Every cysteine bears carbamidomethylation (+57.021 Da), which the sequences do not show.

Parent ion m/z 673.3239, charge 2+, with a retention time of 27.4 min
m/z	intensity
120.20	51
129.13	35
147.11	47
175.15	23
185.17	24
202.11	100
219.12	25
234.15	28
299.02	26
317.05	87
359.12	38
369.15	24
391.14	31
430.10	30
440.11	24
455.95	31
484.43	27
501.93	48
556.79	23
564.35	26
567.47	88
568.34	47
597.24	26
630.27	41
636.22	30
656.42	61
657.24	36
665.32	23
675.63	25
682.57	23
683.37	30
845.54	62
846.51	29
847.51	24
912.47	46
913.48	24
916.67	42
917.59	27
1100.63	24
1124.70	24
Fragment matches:
ion	m/z
y1 +K	147.11
y2 +S	234.15
y5 +PHV	567.47
y6 +D	682.57
y7 +Y	845.54
y8 +A	916.67
b2 +NS	202.11
b3 +D	317.05
b4 +L	430.10
b10²⁺	556.79
y1-H2O	129.13
b2-NH3	185.17
b3-H2O	299.02
a6	636.22
y7 isotope	846.51
y8 isotope	917.59
Shortlist:
1) NSDLAYDPHVSK: near certain, 99%
Modified residues: none
Formula: C58H88N16O21
Backbone bonds with an ion: 8 of 11
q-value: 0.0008
Precursor neutral mass: 1344.633 Da
Order not shown by the fragments: N1-S2, P8-V10

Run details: The sample was taken from Methylorubrum extorquens PA1. The sample: strain: PA1; material: bacterial cells. The peptides result from digestion with trypsin. Fragmentation by HCD; spectra measured on Orbitrap Fusion. Fragments were measured at unit resolution, so match them within 0.5 m/z.